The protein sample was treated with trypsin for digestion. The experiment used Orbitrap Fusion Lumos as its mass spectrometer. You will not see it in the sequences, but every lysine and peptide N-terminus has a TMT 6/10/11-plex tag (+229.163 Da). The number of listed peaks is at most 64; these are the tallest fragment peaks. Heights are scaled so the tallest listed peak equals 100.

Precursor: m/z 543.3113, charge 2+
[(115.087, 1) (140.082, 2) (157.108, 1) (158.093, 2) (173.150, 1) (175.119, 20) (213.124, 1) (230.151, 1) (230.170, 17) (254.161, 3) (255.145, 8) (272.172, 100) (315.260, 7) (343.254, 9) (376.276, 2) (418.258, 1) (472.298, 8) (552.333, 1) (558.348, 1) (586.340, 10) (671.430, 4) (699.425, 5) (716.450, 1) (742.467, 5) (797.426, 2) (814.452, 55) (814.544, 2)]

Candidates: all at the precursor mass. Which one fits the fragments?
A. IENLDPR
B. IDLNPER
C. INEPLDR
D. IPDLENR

(A)

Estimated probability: 99%
What each peak is:
175.119,y1
272.172,y2
343.254,b1
472.298,b2
586.340,b3
699.425,b4
814.452,b5
157.108,y1-H2O
158.093,y1-NH3
254.161,y2-H2O
255.145,y2-NH3
797.426,b5-NH3
315.260,a1
558.348,a3
671.430,a4
230.170,intact tag